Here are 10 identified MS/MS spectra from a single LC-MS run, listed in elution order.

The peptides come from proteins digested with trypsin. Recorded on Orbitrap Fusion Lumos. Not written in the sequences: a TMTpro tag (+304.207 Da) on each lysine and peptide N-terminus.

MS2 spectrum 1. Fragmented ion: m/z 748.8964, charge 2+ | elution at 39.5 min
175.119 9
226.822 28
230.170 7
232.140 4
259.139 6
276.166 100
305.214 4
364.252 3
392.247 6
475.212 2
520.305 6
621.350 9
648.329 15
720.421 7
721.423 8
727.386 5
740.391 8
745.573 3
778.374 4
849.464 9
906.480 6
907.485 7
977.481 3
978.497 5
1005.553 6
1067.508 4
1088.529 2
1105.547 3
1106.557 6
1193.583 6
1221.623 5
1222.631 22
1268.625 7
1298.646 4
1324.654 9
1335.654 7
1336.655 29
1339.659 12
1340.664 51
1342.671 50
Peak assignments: 175.12 -> y1+ +R, 276.17 -> y2+ +T, 648.33 -> y6+, 977.48 -> y9+ +TVE, 1105.55 -> y10+ +Q, 392.25 -> b1+ +S, 520.31 -> b2+ +Q, 621.35 -> b3+ +T, 720.42 -> b4+ +V, 849.46 -> b5+ +E, 906.48 -> b6+ +G, 1005.55 -> b7+ +V, 1221.62 -> b9+ +TD, 259.14 -> y2-NH3+, 475.21 -> y4-NH3+, 1088.53 -> y10-NH3+, 364.25 -> a1+, 740.39 -> precursor-NH3++, 305.21 -> intact tag, 907.49 -> b6+ iso1
Potential peptides:
#1 SQTVEGVTDTR 99%
Formula: C55[13C]7H106N16[15N]2O24 | Bonds covered: 9 of 10 | Observed mass: 1495.778 Da

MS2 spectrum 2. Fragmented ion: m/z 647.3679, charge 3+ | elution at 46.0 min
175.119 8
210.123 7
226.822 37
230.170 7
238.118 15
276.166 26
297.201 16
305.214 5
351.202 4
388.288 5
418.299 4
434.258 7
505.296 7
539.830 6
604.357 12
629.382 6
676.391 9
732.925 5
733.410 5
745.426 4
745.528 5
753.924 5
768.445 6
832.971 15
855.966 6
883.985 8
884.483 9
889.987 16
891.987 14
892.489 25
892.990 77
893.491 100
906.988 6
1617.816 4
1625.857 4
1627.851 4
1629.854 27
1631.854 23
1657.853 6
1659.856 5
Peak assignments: 175.12 -> y1+ +R, 276.17 -> y2+ +T, 539.83 -> y7++, 753.92 -> y11++, 434.26 -> b1+ +E, 505.30 -> b2+ +A, 604.36 -> b3+ +V, 733.41 -> b4+ +E, 676.39 -> b7++ +EGK, 732.93 -> b8++ +I, 768.45 -> b9++ +A, 832.97 -> b10++ +E, 745.43 -> y11-NH3++, 305.21 -> intact tag
Potential peptides:
#1 EAVEEGKIAETR 99%
Formula: C71[13C]14H144N18[15N]4O28 | Bonds covered: 10 of 11 | Observed mass: 1939.082 Da

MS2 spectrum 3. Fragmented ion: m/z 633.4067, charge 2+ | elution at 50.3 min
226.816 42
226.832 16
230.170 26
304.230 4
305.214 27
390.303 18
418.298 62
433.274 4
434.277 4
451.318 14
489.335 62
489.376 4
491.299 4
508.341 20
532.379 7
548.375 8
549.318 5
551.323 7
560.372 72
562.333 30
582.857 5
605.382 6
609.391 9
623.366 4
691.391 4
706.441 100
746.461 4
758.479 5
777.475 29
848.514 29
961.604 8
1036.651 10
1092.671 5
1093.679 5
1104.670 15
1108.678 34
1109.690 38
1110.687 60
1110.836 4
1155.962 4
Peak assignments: 451.32 -> y1+ +K, 508.34 -> y2+ +G, 609.39 -> y3+ +T, 706.44 -> y4+ +P, 777.48 -> y5+ +A, 848.51 -> y6+ +A, 418.30 -> b1+ +L, 489.34 -> b2+ +A, 560.37 -> b3+ +A, 758.48 -> b5+ +PT, 390.30 -> a1+, 532.38 -> a3+, 305.21 -> intact tag
Potential peptides:
#1 LAAPTGK 99%
Formula: C45[13C]14H102N10[15N]4O15 | Bonds covered: 6 of 6 | Observed mass: 1264.799 Da

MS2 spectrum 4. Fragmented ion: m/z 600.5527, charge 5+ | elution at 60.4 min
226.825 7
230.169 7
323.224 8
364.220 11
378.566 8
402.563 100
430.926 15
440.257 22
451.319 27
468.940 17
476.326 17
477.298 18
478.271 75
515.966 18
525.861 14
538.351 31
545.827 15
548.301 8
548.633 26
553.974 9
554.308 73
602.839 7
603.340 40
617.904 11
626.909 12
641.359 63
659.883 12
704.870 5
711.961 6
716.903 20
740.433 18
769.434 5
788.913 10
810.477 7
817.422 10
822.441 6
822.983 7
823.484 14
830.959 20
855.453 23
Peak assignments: 451.32 -> y1+ +K, 704.87 -> y9++, 788.91 -> y11++ +PA, 817.42 -> y12++ +G, 476.33 -> b3++ +TKI, 525.86 -> b4++ +V, 626.91 -> b6++ +TT, 711.96 -> b8++ +LG, 769.43 -> b16+++, 617.90 -> b6-H2O++
Potential peptides:
#1 TKIVTTLGPATDRDNNLEK 90%
Formula: C112[13C]21H227N29[15N]6O41 | Bonds covered: 8 of 18 | Observed mass: 2997.727 Da

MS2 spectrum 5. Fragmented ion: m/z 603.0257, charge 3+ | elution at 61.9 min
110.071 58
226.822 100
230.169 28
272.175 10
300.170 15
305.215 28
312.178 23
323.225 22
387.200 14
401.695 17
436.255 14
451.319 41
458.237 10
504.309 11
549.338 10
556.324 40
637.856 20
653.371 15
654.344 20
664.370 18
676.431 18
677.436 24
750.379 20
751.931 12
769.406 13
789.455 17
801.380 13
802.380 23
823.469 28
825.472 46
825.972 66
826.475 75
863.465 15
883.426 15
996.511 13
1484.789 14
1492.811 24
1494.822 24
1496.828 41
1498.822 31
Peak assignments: 451.32 -> y1+ +K, 436.26 -> b1+ +M, 549.34 -> b2+ +L, 664.37 -> b3+ +D, 305.22 -> intact tag
Potential peptides:
#1 MLDKMEK 90%
Formula: C61[13C]21H142N12[15N]6O21S2 | Bonds covered: 4 of 6 | Observed mass: 1806.055 Da

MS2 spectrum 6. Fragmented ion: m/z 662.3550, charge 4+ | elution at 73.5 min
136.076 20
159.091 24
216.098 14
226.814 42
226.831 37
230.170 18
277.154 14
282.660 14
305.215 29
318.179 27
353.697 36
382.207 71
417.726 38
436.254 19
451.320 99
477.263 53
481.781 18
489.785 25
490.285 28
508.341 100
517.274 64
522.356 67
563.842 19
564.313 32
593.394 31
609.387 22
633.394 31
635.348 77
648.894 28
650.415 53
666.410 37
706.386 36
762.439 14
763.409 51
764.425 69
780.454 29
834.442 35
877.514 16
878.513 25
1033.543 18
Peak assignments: 451.32 -> y1+ +K, 508.34 -> y2+ +G, 609.39 -> y3+ +T, 666.41 -> y4+ +G, 780.45 -> y5+ +N, 436.25 -> b1+ +M, 564.31 -> b2+ +Q, 635.35 -> b3+ +A, 706.39 -> b4+ +A, 763.41 -> b5+ +G, 834.44 -> b6+ +A, 1033.54 -> b8+ +QA, 762.44 -> y5-H2O+, 216.10 -> NT internal, 277.15 -> YL internal, 136.08 -> Y immonium, 159.09 -> W immonium, 305.22 -> intact tag
Potential peptides:
#1 MQAAGAQAYLVNTGWNGTGK 99%
Formula: C104[13C]14H186N28[15N]4O34S | Bonds covered: 12 of 19 | Observed mass: 2645.391 Da

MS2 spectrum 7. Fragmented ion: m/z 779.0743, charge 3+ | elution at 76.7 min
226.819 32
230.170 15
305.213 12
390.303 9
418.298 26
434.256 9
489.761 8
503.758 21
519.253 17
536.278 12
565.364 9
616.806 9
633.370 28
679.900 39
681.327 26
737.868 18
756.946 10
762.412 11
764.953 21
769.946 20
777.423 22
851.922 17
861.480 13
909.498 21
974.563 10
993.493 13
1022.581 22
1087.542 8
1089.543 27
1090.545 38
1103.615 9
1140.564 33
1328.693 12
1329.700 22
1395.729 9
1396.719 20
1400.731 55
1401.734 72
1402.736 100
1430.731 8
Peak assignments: 633.37 -> y5+, 762.41 -> y6+ +E, 861.48 -> y7+ +V, 974.56 -> y8+ +L, 1103.62 -> y9+ +E, 1329.70 -> y11+ +PE, 434.26 -> b1+ +E, 503.76 -> b6++, 616.81 -> b8++ +PE, 681.33 -> b9++ +E, 737.87 -> b10++ +L, 851.92 -> b12++ +VE, 305.21 -> intact tag
Potential peptides:
#1 ERESAEPEELVEPFLTR 90%
Formula: C96[13C]7H164N24[15N]2O35 | Bonds covered: 7 of 16 | Observed mass: 2334.201 Da

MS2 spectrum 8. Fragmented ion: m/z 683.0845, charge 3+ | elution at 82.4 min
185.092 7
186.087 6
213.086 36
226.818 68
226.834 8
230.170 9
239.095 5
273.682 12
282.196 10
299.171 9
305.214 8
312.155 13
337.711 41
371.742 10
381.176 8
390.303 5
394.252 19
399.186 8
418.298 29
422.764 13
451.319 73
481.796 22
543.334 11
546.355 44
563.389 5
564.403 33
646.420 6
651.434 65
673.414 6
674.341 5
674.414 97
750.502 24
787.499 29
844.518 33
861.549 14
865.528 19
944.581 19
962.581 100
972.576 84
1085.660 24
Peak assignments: 451.32 -> y1+ +K, 564.40 -> y2+ +L, 651.43 -> y3+ +S, 750.50 -> y4+ +V, 865.53 -> y5+ +D, 962.58 -> y6+ +P, 481.80 -> y6++, 418.30 -> b1+ +L, 546.36 -> b2+ +Q, 674.41 -> b3+ +Q, 787.50 -> b4+ +L, 844.52 -> b5+ +G, 972.58 -> b6+ +Q, 1085.66 -> b7+ +I, 390.30 -> a1+, 646.42 -> a3+, 944.58 -> a6+, 185.09 -> PD-CO internal, 186.09 -> GQ internal, 213.09 -> PD internal, 299.17 -> QLG internal, 312.16 -> PDV internal, 399.19 -> PDVS internal, 305.21 -> intact tag
Potential peptides:
#1 LQQLGQIPDVSLK 99%
Formula: C80[13C]14H161N19[15N]4O26 | Bonds covered: 12 of 12 | Observed mass: 2046.232 Da

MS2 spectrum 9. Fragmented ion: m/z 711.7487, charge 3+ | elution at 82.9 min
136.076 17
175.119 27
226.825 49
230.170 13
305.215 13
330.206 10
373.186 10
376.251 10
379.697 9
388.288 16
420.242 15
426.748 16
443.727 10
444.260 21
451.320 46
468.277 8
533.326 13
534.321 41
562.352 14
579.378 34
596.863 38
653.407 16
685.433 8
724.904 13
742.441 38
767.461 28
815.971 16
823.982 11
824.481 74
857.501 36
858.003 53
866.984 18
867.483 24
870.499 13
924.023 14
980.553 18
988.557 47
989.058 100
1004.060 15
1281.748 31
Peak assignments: 175.12 -> y1+ +R, 685.43 -> y6+, 1281.75 -> y12+, 857.50 -> y15++ +LYR, 420.24 -> b1+ +D, 533.33 -> b2+ +L, 426.75 -> b4++ +YR, 724.90 -> b10++, 866.98 -> b13++ +LNG, 988.56 -> b6-H2O+, 136.08 -> Y immonium, 305.22 -> intact tag, 858.00 -> y15++ iso1, 867.48 -> b13++ iso1
Potential peptides:
#1 DLYRPGETVILNGLLR 90%
Formula: C90[13C]7H162N24[15N]2O27 | Bonds covered: 6 of 15 | Observed mass: 2132.224 Da

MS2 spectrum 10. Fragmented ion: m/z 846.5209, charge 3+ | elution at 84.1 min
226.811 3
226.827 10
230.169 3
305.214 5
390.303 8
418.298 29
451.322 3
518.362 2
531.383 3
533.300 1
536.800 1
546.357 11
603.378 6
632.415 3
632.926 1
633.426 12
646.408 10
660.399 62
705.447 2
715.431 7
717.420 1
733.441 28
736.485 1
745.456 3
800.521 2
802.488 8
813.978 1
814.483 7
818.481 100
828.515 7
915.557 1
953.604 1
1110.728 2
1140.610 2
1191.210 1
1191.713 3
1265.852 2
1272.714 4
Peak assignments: 451.32 -> y1+ +K, 736.49 -> y4+ +SVV, 1265.85 -> y6+ +PK, 633.43 -> y6++, 953.60 -> y12++, 533.30 -> b2+ +NN, 745.46 -> b4+ +VI, 802.49 -> b5+ +G, 915.56 -> b6+ +L, 1272.71 -> b9+ +LED, 305.21 -> intact tag
Potential peptides:
#1 NNVIGLLEDPKSVVK 90%
Formula: C96[13C]21H200N22[15N]6O32 | Bonds covered: 8 of 14 | Observed mass: 2536.541 Da